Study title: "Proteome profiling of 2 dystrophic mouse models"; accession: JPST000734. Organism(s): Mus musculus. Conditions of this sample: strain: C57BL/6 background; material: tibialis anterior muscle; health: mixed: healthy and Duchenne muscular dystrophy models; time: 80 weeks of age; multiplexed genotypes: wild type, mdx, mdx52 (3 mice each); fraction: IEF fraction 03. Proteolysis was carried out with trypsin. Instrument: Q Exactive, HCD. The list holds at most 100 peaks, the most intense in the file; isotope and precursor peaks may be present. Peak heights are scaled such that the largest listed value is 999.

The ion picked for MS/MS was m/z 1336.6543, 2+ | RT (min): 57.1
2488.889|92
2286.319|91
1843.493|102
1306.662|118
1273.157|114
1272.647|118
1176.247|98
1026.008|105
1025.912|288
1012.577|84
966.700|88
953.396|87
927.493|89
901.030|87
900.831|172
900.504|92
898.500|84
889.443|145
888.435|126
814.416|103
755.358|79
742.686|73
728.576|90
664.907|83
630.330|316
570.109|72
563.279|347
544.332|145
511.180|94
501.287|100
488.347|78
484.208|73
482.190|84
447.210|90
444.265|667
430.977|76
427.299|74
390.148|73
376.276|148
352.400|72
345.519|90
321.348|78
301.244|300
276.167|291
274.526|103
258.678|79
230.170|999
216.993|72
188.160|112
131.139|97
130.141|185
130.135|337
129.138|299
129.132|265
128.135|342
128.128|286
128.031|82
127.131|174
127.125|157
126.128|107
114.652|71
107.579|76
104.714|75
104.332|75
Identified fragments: [(126.128, "reporter"), (127.125, "reporter"), (127.131, "reporter"), (128.128, "reporter"), (128.135, "reporter"), (129.132, "reporter"), (129.138, "reporter"), (130.135, "reporter"), (130.141, "reporter"), (131.139, "reporter"), (230.170, "whole tag"), (276.167, "y_2+"), (301.244, "a_1+"), (444.265, "b_2+"), (501.287, "b_3+"), (563.279, "y_5+"), (630.330, "b_4+"), (814.416, "b_6-CH4SO+"), (888.435, "y_8+"), (889.443, "y_16-NH3++"), (927.493, "b_7-CH4SO+"), (1306.662, "y_12+")]
Assignment: [+229.1629]-VDGETM[+15.9949]IIM[+15.9949]DSFALPVEGTETR
Probability: 0.90
Calculated monoisotopic mass: 2671.2924 Da
Intensity explained: 59%
Backbone bonds with an ion: 7 of 21
Taxon: Mus musculus
Observed mass: 2671.294 Da
Stretches of unproven order: V1-D2, T5-D10, S11-L14, P15-E17, G18-E20, T21-R22